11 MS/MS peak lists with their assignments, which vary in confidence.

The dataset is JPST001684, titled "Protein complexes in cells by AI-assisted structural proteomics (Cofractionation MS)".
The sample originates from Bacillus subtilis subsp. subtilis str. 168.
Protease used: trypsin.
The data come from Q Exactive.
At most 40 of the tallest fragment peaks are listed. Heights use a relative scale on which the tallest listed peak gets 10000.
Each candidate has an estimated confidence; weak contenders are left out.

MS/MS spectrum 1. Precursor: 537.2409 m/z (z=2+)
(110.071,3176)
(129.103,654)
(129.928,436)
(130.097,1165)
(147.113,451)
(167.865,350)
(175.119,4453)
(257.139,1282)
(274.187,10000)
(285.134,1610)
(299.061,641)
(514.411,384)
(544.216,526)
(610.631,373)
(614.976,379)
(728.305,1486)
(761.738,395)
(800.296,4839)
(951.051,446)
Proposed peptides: no confident match

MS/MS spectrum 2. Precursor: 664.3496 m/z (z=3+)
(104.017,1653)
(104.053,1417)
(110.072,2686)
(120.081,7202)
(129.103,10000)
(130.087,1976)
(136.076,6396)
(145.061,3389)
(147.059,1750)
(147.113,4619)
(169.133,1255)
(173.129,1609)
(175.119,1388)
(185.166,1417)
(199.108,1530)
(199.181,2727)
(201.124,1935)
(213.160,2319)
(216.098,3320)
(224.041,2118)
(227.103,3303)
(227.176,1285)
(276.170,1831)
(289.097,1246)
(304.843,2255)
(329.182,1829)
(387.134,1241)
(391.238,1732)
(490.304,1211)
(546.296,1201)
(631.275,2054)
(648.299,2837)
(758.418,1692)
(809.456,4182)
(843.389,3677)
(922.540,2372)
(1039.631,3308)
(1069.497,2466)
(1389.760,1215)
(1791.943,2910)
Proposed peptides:
1) SGAIKPC[+71.0371]DPELTAFVMLK (high)
From protein: Uncharacterized HTH-type transcriptional regulator YhgD (yhgD, P32398)
Labelled peaks: 147.113 (y1), 391.238 (y3), 490.304 (y4), 809.456 (y7), 922.540 (y8), 145.061 (b2), 216.098 (b3), 329.182 (b4), 1069.497 (b10), 129.103 (y1-18), 130.087 (y1-17), 387.134 (internal PC[+71.0371]D), 104.053 (imm(M)), 120.081 (imm(F))

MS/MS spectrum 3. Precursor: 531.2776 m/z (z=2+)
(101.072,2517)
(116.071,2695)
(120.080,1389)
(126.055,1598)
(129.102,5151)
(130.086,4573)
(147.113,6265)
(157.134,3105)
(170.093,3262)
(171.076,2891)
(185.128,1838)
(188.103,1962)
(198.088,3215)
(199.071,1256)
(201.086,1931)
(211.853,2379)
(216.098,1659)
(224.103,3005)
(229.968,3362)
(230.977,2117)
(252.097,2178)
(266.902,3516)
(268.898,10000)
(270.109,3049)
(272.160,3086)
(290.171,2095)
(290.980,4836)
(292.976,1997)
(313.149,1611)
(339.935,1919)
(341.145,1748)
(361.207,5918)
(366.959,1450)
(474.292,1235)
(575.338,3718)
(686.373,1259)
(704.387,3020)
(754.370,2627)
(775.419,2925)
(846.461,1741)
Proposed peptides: no confident match

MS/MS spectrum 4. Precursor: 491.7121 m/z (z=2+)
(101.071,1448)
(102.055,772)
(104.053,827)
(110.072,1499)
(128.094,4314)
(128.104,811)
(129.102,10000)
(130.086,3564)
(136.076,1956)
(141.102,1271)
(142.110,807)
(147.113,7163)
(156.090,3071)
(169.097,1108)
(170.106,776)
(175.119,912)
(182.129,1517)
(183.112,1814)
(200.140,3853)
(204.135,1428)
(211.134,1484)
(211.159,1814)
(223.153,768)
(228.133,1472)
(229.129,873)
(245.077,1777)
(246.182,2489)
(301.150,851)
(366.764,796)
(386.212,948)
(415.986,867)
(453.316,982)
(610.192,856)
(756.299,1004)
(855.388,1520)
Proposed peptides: no reliable match

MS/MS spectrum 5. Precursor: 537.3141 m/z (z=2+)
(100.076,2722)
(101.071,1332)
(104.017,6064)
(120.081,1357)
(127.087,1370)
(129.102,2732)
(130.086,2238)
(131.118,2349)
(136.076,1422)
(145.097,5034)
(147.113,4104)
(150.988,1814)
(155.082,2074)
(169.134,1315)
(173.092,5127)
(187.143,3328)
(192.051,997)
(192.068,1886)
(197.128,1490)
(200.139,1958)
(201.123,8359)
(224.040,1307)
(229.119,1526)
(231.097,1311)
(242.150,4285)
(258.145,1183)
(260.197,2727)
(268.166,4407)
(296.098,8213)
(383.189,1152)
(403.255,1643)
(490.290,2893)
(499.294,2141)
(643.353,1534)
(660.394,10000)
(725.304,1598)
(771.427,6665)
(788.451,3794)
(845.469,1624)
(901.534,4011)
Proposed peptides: no peptide assigned

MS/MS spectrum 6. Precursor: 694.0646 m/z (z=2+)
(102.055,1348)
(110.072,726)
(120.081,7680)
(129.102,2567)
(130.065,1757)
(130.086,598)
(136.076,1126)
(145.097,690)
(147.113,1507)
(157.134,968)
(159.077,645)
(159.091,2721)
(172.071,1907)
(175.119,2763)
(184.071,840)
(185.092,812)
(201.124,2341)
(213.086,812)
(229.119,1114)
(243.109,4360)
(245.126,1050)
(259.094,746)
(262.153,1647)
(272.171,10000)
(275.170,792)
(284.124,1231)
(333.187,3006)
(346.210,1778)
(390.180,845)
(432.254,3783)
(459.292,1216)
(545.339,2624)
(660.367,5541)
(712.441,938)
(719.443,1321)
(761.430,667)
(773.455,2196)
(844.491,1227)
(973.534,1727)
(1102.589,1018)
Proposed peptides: unknown

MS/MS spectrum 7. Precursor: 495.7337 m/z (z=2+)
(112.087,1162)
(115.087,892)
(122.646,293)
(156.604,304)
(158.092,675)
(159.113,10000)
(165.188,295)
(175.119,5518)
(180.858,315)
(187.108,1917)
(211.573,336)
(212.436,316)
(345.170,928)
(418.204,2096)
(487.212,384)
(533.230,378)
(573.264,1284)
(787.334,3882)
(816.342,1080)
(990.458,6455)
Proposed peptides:
1) QKNSDEGGR (low)
Labelled peaks: 175.119 (y1), 418.204 (y4), 533.230 (y5), 573.264 (b5), 816.342 (b8), 158.092 (y1-17), 487.212 (precursor-17^2), 990.458 (precursor), 112.087 (imm(R-17))

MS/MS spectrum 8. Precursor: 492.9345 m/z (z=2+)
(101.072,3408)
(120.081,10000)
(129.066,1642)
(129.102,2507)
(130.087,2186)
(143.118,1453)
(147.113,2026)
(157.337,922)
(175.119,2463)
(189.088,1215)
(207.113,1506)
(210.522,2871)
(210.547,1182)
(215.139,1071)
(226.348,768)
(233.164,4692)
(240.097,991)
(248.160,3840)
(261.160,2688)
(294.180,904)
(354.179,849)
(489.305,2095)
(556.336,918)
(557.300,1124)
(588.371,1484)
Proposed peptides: no peptide assigned

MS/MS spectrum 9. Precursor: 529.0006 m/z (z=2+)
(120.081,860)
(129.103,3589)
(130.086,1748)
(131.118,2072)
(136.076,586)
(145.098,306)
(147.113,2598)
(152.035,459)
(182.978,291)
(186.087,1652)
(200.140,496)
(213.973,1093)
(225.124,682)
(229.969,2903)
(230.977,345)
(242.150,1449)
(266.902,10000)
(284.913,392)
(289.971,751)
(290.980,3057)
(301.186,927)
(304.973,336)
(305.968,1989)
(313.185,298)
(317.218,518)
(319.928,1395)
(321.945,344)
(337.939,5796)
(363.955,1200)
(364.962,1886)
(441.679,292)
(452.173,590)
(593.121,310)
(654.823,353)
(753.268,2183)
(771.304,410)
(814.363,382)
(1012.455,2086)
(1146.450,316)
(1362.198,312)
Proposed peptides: not identified

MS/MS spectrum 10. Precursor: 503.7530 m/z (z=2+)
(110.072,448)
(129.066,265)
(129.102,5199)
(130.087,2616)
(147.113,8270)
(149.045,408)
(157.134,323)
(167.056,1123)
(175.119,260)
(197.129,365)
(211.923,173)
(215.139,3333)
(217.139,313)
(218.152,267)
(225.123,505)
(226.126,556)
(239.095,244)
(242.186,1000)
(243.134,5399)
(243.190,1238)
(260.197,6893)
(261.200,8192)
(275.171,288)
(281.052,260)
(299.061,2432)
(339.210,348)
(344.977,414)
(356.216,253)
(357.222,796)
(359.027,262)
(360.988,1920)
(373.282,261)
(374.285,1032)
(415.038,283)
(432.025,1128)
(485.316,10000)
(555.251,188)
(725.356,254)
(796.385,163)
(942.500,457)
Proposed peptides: none found

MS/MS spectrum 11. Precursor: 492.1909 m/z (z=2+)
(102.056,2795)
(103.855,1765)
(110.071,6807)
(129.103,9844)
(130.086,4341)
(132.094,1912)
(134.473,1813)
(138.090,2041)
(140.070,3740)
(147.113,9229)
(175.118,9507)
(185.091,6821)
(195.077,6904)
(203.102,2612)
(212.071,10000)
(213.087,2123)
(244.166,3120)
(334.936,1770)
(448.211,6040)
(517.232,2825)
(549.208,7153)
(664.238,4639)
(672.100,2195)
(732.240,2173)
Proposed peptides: unassigned